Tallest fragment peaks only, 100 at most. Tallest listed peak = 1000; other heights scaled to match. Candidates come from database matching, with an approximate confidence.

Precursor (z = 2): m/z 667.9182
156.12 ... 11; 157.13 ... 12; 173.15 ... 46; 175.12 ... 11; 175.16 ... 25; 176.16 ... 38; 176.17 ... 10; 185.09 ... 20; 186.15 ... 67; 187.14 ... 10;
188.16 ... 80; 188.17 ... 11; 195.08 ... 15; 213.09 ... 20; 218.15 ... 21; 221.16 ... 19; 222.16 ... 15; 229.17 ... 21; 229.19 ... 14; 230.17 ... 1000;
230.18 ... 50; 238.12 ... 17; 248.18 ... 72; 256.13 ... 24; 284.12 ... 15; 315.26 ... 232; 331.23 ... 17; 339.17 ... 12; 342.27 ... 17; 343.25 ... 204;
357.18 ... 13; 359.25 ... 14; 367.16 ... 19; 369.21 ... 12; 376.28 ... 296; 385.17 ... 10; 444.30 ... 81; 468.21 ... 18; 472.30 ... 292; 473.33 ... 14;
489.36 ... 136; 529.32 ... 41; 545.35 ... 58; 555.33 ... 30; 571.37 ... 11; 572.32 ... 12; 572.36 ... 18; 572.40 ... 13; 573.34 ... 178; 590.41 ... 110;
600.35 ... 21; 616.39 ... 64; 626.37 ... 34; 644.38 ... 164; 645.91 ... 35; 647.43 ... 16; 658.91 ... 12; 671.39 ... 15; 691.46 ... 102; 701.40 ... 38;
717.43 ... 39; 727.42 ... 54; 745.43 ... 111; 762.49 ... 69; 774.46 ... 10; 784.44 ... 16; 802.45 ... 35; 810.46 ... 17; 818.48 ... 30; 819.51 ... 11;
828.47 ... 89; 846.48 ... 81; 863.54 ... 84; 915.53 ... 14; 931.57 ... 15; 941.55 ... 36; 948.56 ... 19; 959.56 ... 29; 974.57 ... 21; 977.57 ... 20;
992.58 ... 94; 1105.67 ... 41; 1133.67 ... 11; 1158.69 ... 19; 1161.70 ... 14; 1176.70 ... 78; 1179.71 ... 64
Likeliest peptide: (+229.16)-IETATTLK(+229.16) (0.99)
Molecular formula: C54[13C]8H109N11[15N]2O18
Calculated mass: 1333.8223 Da
Intensity explained: 74%
Bond coverage: 7 of 7
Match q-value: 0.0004
Precursor neutral mass: 1333.822 Da
Stretches of unproven order: none
Ion assignments: intact tag = 230.17, y(1) = 376.28, b(2) = 472.30, a(1) = 315.26, b(1) = 343.25, b(3) = 573.34, b(4) = 644.38, y(2) = 489.36, b(5) = 745.43, y(3) = 590.41, y(4) = 691.46, y(7) = 992.58, b(6)-H2O = 828.47, y(6) = 863.54, b(6) = 846.48, a(2) = 444.30, y(5) = 762.49, a(4) = 616.39, a(3) = 545.35, b(5)-H2O = 727.42, a(5) = 717.43, b(7)-H2O = 941.55, b(4)-H2O = 626.37, b(3)-H2O = 555.33, a(6) = 818.48, b(7) = 959.56, y(7)-H2O = 974.57, a(7) = 931.57, y(1)-NH3 = 359.25, y(3)-H2O = 572.40, p-H2O++ = 658.91

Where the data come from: Source species: Rattus norvegicus. The sample: material: whole brain. Digestion was done with trypsin. The measurements used Orbitrap Fusion as the mass spectrometer and HCD for fragmentation.